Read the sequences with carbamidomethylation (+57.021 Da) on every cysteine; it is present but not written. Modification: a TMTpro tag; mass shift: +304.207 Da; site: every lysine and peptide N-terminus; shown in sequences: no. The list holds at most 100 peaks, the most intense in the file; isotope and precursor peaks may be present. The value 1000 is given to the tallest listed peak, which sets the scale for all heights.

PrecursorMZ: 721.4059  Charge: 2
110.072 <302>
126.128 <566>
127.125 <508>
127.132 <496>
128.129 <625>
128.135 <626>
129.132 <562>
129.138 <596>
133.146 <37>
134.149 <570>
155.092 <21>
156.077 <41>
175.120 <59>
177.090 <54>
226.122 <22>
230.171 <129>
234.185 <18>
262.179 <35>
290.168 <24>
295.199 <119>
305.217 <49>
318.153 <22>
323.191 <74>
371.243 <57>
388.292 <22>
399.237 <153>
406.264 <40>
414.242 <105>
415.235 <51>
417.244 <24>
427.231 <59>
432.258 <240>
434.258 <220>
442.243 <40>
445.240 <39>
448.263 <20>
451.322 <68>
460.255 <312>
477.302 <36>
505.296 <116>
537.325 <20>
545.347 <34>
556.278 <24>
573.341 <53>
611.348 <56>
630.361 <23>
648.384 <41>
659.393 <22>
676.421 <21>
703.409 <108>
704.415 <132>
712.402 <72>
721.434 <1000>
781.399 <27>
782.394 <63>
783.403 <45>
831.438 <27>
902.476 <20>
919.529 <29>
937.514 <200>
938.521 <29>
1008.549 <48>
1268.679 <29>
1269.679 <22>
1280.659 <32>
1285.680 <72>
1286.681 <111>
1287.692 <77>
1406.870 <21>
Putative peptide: EAPQTCK
Chance of being right: 0.95
Mods: only the fixed ones; Chemical formula: C49[13C]14H106N12[15N]4O19S; Precursor mass error: +5.6 ppm; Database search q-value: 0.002; From protein: Oligophrenin-1 (Ophn1, Q99J31); Protein positions: 255-261; Species: Mus musculus; Precursor neutral mass: 1440.797 Da; Order taken from the database: P3-Q4
Ions assigned:
126.128: reporter
127.125: reporter
127.132: reporter
128.129: reporter
128.135: reporter
129.132: reporter
129.138: reporter
133.146: reporter
134.149: reporter
305.217: whole tag
406.264: a1+
434.258: b1+
451.322: y1+
460.255: y5-H2O++
477.302: a2+
505.296: b2+
611.348: y2+
712.402: y3+
937.514: y5+
938.521: y5+ iso1
1008.549: y6+

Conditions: The specimen is from Mus musculus. Recorded for this sample: material: medial prefrontal cortex. For digestion, trypsin was used. Mass spectrometer used: Orbitrap Fusion Lumos.